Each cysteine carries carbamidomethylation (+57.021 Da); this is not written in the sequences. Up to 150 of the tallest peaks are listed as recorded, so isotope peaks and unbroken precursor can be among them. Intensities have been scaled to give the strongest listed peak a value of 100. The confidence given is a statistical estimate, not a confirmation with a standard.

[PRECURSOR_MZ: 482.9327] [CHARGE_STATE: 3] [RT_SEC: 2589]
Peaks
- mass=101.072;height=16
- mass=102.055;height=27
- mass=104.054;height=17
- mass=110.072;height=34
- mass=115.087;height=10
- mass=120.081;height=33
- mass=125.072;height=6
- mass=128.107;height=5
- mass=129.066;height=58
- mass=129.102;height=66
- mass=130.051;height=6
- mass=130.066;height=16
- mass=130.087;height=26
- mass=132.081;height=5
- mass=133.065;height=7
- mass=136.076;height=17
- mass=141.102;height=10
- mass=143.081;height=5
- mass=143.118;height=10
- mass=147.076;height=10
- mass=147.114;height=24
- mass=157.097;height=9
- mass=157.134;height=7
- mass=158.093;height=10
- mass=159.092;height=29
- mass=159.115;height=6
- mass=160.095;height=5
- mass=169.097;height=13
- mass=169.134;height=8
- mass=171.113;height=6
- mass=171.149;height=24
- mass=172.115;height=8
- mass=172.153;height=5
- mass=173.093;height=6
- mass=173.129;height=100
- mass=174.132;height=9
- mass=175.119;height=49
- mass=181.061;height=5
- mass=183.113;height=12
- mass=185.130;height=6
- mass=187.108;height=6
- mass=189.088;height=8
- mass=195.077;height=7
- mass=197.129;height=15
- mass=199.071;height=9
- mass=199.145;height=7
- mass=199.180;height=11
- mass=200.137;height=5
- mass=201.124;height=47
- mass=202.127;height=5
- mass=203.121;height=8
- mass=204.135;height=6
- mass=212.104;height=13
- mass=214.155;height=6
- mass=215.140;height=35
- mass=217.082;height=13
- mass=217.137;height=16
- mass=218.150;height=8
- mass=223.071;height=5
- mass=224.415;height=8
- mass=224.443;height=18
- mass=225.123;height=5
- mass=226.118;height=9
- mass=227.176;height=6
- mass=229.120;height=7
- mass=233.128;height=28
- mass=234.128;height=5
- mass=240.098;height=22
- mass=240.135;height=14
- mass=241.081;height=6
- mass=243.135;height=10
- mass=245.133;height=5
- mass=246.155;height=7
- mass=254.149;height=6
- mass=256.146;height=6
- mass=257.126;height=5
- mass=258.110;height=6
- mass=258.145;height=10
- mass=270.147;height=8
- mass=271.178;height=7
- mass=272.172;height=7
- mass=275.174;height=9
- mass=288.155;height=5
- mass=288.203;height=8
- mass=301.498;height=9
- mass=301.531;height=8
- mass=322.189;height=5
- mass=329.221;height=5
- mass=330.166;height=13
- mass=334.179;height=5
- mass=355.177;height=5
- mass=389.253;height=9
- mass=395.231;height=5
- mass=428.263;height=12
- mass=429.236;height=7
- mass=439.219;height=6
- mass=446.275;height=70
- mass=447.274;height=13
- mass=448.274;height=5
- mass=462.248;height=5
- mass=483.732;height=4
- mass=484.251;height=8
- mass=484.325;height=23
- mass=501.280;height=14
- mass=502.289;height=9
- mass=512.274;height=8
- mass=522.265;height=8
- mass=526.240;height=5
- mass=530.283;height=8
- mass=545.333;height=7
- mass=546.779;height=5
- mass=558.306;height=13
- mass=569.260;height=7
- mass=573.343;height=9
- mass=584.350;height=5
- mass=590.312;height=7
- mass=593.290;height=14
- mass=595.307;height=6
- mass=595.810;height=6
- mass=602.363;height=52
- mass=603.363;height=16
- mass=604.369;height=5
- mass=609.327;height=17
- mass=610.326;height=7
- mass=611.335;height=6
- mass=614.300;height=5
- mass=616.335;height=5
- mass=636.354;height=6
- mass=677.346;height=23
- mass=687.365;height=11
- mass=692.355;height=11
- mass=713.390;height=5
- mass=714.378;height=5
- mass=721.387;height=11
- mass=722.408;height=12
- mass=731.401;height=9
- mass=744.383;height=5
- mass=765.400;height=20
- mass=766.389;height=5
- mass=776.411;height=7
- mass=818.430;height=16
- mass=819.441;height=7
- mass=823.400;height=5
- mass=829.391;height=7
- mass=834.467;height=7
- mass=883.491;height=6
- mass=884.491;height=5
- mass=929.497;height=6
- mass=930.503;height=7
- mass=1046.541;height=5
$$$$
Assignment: TVSLEVSEGVGTIR [near certain]
Theoretical neutral mass: 1445.7726 Da | Precursor error: +2.6 ppm | Backbone bonds with an ion: 12 of 13 | Order not shown by the fragments: T1-V2
Assignments: imm E = 102.055 | y1-NH3 = 158.093 | a2 = 173.129 | a2 13C = 174.132 | y1 = 175.119 | b2-H2O = 183.113 | b2 = 201.124 | b2 13C = 202.127 | int(VGT-H2O) = 240.135 | int(VGT) = 258.145 | b3-H2O = 270.147 | y2-NH3 = 271.178 | b3 = 288.155 | y2 = 288.203 | int(SLE) = 330.166 | y3 = 389.253 | y4-H2O = 428.263 | int(VSLE) = 429.236 | y4 = 446.275 | y4 13C = 447.274 | y4 13C2 = 448.274 | a5 = 502.289 | b5-H2O = 512.274 | b5 = 530.283 | y5 = 545.333 | y6-H2O = 584.350 | y6 = 602.363 | y6 13C = 603.363 | y6 13C2 = 604.369 | y7-H2O = 713.390 | y7-NH3 = 714.378 | y7 = 731.401 | y8 = 818.430 | y8 13C = 819.441 | y10 = 1046.541

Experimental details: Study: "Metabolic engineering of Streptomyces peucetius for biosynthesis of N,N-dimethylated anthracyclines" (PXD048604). The sample derives from Streptomyces peucetius subsp. caesius. Digestion was done with trypsin. Instrument: Q Exactive HF; fragmentation: HCD.